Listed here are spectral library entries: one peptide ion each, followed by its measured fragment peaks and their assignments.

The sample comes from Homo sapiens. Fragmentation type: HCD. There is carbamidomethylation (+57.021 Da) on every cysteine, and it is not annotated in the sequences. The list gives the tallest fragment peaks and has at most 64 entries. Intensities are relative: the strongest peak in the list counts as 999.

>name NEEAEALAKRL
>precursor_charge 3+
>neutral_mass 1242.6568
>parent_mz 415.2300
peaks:
129.104		161
155.083		119
157.062		90
157.135		88 int(AL-CO)
171.078		77
173.094		205 int(EA-CO)
175.121		232
181.063		98
183.079		109 int(EA-H2O)
183.151		98
185.057		99
185.131		59 int(AL)
199.073		167
200.142		67 y3-NH3++
201.089		353 int(EA)
209.058		56
211.146		59
216.100		304 a2
226.085		158 b2-H2O
227.068		78 b2-NH3
244.095		130 b2
244.174		108 y4++
272.127		133 int(AEA)
288.206		252 y2
294.112		73
300.716		151 y5++
312.122		187 int(EEA-H2O)
321.075		49
322.106		63
325.522		158
330.133		59 int(EEA)
331.525		135
336.235		521 y6++
337.530		81
339.085		195
340.120		70
358.224		387
380.544		174
383.159		135
383.544		103
391.751		508 y7-H2O++
397.876		57
400.757		274 y7++
403.223		55
403.880		282
436.276		823 y8++
441.267		79
470.314		54 y4-NH3
487.340		999 y4
491.793		376 y9-H2O++
500.797		176 y9++
505.304		148
505.792		60
506.298		68
556.315		92 y10-H2O++
565.318		52 y10++
570.310		69
600.425		507 y5
610.206		83
618.387		144
671.463		573 y6
715.444		167
800.503		233 y7
871.548		91 y8
Assignment confidence: firm

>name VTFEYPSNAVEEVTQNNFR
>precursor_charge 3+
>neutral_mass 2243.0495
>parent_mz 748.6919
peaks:
102.055		139 Imm-E
120.081		274 Imm-F
128.107		67
136.076		85 Imm-Y
143.118		43
173.129		161 a2
175.119		124 y1
183.113		94 b2-H2O
201.124		271 b2
221.128		57 int(TF-CO)
229.118		84 int(VE)
230.113		40 int(TQ)
231.098		38 int(EE-CO)
241.082		67 int(EE-H2O)
249.123		118 int(TF)
259.092		139 int(EE)
277.118		143 int(FE)
281.124		60 int(PSN-H2O)
299.135		115 int(PSN)
312.155		42
322.187		87 y2
330.182		131 b3-H2O
370.172		209 int(PSNA)
378.166		87 int(TFE)
390.193		55 y6++
424.218		36
436.230		87 y3
440.182		59 int(FEY)
441.244		40
460.711		51
469.241		146 int(PSNAV)
477.235		149 b4
505.236		84
533.240		79
541.229		60 int(TFEY)
550.273		330 y4
598.283		112 int(PSNAVE)
612.303		67 a5
622.288		59 b5-H2O
640.299		136 b5
661.306		89 y5-NH3
678.332		348 y5
727.326		123
761.354		41
762.354		89 y6-NH3
779.380		999 y6
802.888		48 y14++
809.346		82
861.421		39 y7-NH3
878.449		345 y7
884.921		42
938.426		102 b8
989.485		47 y8-H2O
990.469		49 y8-NH3
991.450		52 b9-H2O
992.444		61 b9-NH3
1007.490		341 y8
1009.463		255 b9
1108.528		38 b10
1118.524		80 y9-H2O
1119.516		104 y9-NH3
1136.534		605 y9
1235.603		102 y10
1237.587		40
Assignment confidence: firm

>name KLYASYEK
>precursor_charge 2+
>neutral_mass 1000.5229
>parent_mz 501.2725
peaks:
113.688		11
129.103		999 y1-H2O
130.087		109 y1-NH3
136.077		125 Imm-Y
147.114		195 y1
148.687		14
184.379		19
184.980		17
197.167		157
223.110		20 int(SY-CO)
224.178		42 b2-H2O
225.161		88 b2-NH3
242.189		98 b2
251.106		26 int(SY)
256.006		18
258.147		97 y2-H2O
276.159		51 y2
277.158		25 int(LY)
277.999		28
293.114		29 int(YE)
298.004		22
304.132		28 int(YAS-H2O)
322.144		29 int(YAS)
357.973		28
388.230		23 b3-NH3
410.033		21
439.221		47 y3
453.978		42
457.212		41
476.295		27 b4
492.274		30 precursor-H2O++
492.759		241 precursor-NH3++
495.406		22
496.937		31
503.881		21
526.255		182 y4
542.595		22
550.145		21
597.293		170 y5
614.248		39
760.357		929 y6
855.434		86 b7
873.440		504 y7
Assignment confidence: firm

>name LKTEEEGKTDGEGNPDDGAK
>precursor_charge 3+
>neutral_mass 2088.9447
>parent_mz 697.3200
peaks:
111.866		38
111.873		33
121.760		17
128.270		19
129.102		999 y1-H2O
130.086		23 y1-NH3
147.113		57 y1
176.006		18
186.125		34 int(GK)
187.710		20
192.471		19
197.165		44
203.104		34 int(TE-CO)
213.992		26
225.160		27 b2-NH3
231.098		60 int(TE)
231.961		20
239.097		23
239.641		24
242.187		278 b2
242.207		29
275.172		325 y3
275.331		25
277.986		23
281.196		30
283.014		33
284.010		154
295.013		35
295.997		29
297.032		35
304.995		110
305.963		20
305.993		261
319.011		46
328.112		33 int(PDD)
337.021		249
390.198		165 y4
447.434		33
447.490		74
507.972		34
518.977		49
584.267		31 y6-H2O
602.278		364 y6
623.701		29
680.805		32 y14++
691.320		52 precursor-H2O+++
716.329		40 y7
735.623		41
773.346		219 y8
924.892		166 y18++
959.411		175 y10
960.402		98
1074.436		101 y11
1175.491		96 y12
Assignment confidence: firm

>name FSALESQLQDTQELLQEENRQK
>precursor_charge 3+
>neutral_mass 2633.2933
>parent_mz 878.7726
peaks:
101.071		57 Imm-Q
120.081		617 Imm-F
129.102		133 y1-H2O
136.075		44
157.134		151 int(AL-CO)
173.092		130
178.053		52
185.128		77 int(AL)
207.113		223 a2
210.025		249
216.097		140 int(SQ)
217.097		470 b2-H2O
221.129		62
235.108		166 b2
242.149		49 int(QL)
244.166		55
272.161		123 int(SAL)
288.134		728 b3-H2O
306.144		380 b3
327.130		62 int(ESQ-H2O)
345.141		50 int(ESQ)
383.192		65
391.233		155 a4
401.206		51
417.215		43
419.228		73 b4
499.824		51
545.314		70 y4
674.357		41 y5
690.337		42
735.633		43
779.424		200
803.391		75 y6
815.897		167 y13++
822.884		45
871.417		74 y14-NH3++
876.902		45
880.432		454
919.434		41
927.970		46 y15-NH3++
931.448		67 y7
936.481		339 y15++
936.978		474 y15++ isotope
991.531		54
992.489		75
1000.493		213 y16++
1036.021		51
1044.027		686 y17++
1044.524		999 y8
1056.460		57
1099.530		131 y18-H2O++
1100.017		146 y18-NH3++
1100.514		281 y18-NH3++ isotope
1101.543		44 b10-H2O
1108.545		422 y18++
1109.048		684 y18++ isotope
1157.053		49
1157.601		49
1165.074		133 y19++
1170.038		60
1200.603		77 y20++
1201.110		244
1244.609		80 b21++
2349.127		46
Assignment confidence: firm